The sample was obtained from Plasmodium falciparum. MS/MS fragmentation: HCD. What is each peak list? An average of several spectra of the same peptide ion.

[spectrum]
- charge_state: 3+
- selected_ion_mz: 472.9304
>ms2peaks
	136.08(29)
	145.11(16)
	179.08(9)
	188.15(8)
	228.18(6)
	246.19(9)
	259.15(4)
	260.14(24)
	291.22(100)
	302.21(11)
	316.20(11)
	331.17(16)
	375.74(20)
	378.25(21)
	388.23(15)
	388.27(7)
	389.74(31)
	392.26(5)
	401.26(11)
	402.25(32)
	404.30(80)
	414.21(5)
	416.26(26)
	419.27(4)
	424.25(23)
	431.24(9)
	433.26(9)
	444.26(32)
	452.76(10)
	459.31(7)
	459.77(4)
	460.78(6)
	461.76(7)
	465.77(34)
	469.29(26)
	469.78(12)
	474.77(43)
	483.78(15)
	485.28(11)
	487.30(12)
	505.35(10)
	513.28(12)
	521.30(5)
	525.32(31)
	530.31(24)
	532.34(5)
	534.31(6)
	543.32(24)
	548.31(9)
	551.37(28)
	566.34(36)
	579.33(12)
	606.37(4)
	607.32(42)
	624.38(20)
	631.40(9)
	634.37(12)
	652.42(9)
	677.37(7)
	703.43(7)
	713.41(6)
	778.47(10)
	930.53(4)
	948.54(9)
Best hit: (itraq4)-DAIYPFFQK(itraq4) [99%]
Theoretical neutral mass: 1415.7693 Da
Explained intensity: 35%
Bonds covered: 8 of 8
Residues whose order the peaks leave open: none
Fragment ions:
ion	m/z
y1	291.22
b4	607.32
y3	566.34
y2-NH3	402.25
b3	444.26
immonium Y	136.08
a3	416.26
b1	260.14
intact tag	145.11
b2	331.17
y8²⁺	579.33
y2-H2O	401.26
y4	713.41
y2	419.27